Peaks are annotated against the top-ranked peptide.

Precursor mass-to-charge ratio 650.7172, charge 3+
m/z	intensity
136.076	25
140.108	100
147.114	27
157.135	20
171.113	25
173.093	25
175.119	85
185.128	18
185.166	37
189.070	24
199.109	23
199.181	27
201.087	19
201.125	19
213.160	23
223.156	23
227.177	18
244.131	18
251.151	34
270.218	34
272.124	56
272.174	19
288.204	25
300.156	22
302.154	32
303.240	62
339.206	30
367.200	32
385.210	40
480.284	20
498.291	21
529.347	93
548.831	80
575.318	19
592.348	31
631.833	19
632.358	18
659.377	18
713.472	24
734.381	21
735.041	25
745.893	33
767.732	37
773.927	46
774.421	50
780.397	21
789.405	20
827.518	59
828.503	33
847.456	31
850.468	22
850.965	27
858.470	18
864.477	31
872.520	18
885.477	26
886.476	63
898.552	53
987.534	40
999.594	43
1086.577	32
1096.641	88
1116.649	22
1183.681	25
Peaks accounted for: 175.119 is y1 +R; 288.204 is y2 +I; 529.347 is y4 +GK[+56.0262]; 713.472 is y5 +K[+56.0262]; 827.518 is y6 +N; 898.552 is y7 +A; 999.594 is y8 +T; 1096.641 is y9 +P; 548.831 is y9++; 1183.681 is y10 +S; 592.348 is y10++; 201.087 is b2 +EA; 272.124 is b3 +A; 385.210 is b4 +L; 498.291 is b5 +I; 367.200 is b4-H2O; 480.284 is b5-H2O; 173.093 is a2; 244.131 is a3
Best candidate: EAALILGVSPTANK[+56.0262]GK[+56.0262]IR (0.90)
Modifications: propionylation on K14 and propionylation on K16 | Monoisotopic mass: 1949.1310 Da | Precursor mass error: -0.6 ppm | Bonds covered: 13 of 17 | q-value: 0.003 | Source protein: Mitochondrial import inner membrane translocase subunit TIM14 (DNAJC19, Q96DA6) | Location: 62-79 | Taxon: Homo sapiens | Neutral mass: 1949.130 Da | Order taken from the database: E1-A2, L6-V8, G15-K16

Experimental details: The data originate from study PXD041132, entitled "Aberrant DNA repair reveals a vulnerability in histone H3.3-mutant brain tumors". The sample was sourced from Homo sapiens. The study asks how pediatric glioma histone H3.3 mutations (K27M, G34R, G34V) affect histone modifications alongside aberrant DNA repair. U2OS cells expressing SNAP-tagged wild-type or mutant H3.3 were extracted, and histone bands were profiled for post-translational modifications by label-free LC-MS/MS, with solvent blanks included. Experimental condition: strain: U2OS; material: cells (histone gel bands from total extract). Digestion: trypsin. Mass spectrometer: Q Exactive HF. Fragmentation method: HCD.